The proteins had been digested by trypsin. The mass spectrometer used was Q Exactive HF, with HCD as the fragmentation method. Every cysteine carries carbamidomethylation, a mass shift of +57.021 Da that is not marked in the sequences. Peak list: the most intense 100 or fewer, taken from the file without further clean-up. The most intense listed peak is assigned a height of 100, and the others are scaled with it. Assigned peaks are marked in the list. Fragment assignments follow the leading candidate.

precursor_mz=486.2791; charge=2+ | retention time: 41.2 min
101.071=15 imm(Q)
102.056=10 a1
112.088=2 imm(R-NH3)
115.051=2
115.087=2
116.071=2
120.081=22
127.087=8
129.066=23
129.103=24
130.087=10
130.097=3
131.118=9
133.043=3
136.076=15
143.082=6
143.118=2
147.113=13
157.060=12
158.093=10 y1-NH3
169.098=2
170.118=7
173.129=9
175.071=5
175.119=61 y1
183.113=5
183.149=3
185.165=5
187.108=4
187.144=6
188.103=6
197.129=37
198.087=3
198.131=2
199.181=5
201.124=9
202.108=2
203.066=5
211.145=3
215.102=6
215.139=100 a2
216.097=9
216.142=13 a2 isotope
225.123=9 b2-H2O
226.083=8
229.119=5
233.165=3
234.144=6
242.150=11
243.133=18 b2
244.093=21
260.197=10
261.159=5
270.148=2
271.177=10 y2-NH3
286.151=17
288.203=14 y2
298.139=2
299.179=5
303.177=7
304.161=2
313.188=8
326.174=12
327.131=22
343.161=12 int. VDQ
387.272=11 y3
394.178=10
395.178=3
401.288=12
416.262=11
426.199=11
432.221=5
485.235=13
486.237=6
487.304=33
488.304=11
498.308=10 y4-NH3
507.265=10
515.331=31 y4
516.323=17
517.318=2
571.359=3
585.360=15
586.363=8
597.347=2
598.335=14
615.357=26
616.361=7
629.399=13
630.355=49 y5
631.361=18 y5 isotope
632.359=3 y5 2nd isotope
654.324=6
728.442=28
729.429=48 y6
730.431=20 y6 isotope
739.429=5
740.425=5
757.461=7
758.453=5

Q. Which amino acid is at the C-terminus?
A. Residue: arginine (R).

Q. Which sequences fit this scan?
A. EIVDQVLR
Confidence: near certain
Also possible: none in contention

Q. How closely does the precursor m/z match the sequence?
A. The expected m/z is 486.2796, making the error -1.1 ppm.

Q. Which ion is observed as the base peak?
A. m/z 215.139 represents a2, namely the first 2 residues (EI), charge 1+, minus CO.

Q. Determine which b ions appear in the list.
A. b2.